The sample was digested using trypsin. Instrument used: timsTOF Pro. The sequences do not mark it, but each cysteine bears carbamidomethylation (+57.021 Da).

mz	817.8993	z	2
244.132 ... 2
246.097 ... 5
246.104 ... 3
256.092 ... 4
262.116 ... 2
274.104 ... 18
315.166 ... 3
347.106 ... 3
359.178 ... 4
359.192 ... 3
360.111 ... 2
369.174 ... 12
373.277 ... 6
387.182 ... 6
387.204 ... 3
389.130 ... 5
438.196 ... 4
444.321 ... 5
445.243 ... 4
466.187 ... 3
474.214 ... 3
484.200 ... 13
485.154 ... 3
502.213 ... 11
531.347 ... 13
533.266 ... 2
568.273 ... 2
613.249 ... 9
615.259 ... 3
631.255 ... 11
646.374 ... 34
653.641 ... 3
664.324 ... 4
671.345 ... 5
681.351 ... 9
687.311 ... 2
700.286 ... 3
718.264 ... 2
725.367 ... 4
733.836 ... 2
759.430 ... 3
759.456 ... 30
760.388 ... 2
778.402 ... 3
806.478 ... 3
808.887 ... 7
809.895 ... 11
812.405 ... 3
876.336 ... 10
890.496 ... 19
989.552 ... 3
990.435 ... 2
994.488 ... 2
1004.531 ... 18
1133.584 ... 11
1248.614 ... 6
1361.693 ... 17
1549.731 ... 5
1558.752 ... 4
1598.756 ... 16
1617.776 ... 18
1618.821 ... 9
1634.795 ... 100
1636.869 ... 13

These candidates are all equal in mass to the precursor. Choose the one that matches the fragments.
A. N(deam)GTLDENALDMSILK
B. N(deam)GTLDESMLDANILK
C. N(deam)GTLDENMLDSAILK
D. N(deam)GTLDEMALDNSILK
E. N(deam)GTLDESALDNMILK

Selected: C, N(deam)GTLDENMLDSAILK. Per candidate, the matched b and y ions number 12 for A, 11 for B, 17 for C, 11 for D and 11 for E.

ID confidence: almost certain
Identified fragments:
mz,ion
373.277,y3
444.321,y4
531.347,y5
646.374,y6
759.456,y7
890.496,y8
1004.531,y9
1133.584,y10
1248.614,y11
1361.693,y12
681.351,y12²⁺
760.388,y14²⁺
274.104,b3
387.182,b4
502.213,b5
631.255,b6
876.336,b8
256.092,b3-H2O
369.174,b4-H2O
484.200,b5-H2O
613.249,b6-H2O
246.104,a3
359.192,a4
474.214,a5
808.887,precursor-H2O²⁺
1634.795,precursor